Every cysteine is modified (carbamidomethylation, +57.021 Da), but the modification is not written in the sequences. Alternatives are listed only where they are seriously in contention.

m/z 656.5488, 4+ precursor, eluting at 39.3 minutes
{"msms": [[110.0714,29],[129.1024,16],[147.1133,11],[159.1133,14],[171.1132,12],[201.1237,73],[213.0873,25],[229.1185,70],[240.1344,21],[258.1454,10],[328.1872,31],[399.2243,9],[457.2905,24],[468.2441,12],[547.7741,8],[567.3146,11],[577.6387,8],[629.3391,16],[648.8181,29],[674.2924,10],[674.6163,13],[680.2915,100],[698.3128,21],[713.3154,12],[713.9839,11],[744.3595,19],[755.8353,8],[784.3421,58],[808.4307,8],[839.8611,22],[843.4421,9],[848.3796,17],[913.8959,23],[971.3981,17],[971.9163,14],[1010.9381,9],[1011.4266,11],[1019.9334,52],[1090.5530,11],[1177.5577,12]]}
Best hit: DLVASVPDMQGDGEDNHVDGDKGPR
Probability correct: 0.99
Next best: nothing close
Molecular formula: C106H167N33O43S; Precursor error: +1.7 ppm; Bond coverage: 16 of 24; Protein match: Dr1-associated corepressor (Drap1, Q9D6N5); Organism: Mus musculus; Order not shown by the fragments: D1-L2, G13-D15, N16-H17, G20-D21, K22-R25
Peak identities: 110.0714 -> H immonium; 171.1132 -> internal VA; 201.1237 -> a2; 213.0873 -> internal PD; 229.1185 -> b2; 240.1344 -> internal VAS-H2O; 258.1454 -> internal VAS; 328.1872 -> b3; 399.2243 -> b4; 457.2905 -> y4; 468.2441 -> b5-H2O; 547.7741 -> y10^2; 567.3146 -> b6-H2O; 629.3391 -> y6; 680.2915 -> y19^3; 698.3128 -> y13^2; 713.3154 -> y20^3; 744.3595 -> y7; 755.8353 -> y14^2; 784.3421 -> y15^2; 839.8611 -> y16-NH3^2; 843.4421 -> y8; 848.3796 -> y16^2; 913.8959 -> y17^2; 971.3981 -> y18^2; 1010.9381 -> y19-H2O^2; 1011.4266 -> y19-NH3^2; 1019.9334 -> y19^2

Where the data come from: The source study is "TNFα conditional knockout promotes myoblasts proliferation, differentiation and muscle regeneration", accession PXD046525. The sample was prepared from Mus musculus. Cleavage enzyme: trypsin. Acquired on Orbitrap Exploris 480 with HCD.